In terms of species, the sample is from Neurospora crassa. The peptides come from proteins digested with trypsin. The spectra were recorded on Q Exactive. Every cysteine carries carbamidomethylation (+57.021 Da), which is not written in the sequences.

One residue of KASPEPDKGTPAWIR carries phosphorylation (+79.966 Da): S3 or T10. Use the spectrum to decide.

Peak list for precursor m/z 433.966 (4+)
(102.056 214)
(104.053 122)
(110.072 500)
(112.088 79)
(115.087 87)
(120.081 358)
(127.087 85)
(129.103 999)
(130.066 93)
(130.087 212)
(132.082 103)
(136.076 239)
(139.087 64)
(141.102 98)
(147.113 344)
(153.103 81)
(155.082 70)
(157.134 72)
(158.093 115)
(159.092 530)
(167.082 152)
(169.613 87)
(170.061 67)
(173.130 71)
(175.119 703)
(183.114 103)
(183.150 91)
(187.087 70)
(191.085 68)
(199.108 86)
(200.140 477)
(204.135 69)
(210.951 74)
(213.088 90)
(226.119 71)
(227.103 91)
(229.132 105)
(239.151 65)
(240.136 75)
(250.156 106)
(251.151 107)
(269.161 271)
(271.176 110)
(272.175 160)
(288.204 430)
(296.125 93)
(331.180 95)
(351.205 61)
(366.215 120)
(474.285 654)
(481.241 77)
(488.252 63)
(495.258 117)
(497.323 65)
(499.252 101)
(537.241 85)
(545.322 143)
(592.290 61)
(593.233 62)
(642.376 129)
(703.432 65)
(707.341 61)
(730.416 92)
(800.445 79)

The observation of b_5 at 593.233 and y_7 at 800.445 is consistent with S3 and inconsistent with T10. The residue carrying it is S3: KAS(ph)PEPDKGTPAWIR.

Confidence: 0.99
Fragment assignments: 102.056 -> imm E, 112.088 -> imm R-NH3, 158.093 -> y_1-NH3, 159.092 -> imm W, 175.119 -> y_1, 183.114 -> b_2-NH3, 199.108 -> int. TP, 200.140 -> b_2, 213.088 -> int. PD, 227.103 -> int. PE, 229.132 -> y_3-NH3++, 269.161 -> b_3-H3PO4, 271.176 -> y_2-NH3, 288.204 -> y_2, 366.215 -> b_4-H3PO4, 474.285 -> y_3, 495.258 -> b_5-H3PO4, 499.252 -> int. PDKGT, 537.241 -> b_10-H2O++, 545.322 -> y_4, 593.233 -> b_5, 642.376 -> y_5, 707.341 -> b_7-H3PO4, 800.445 -> y_7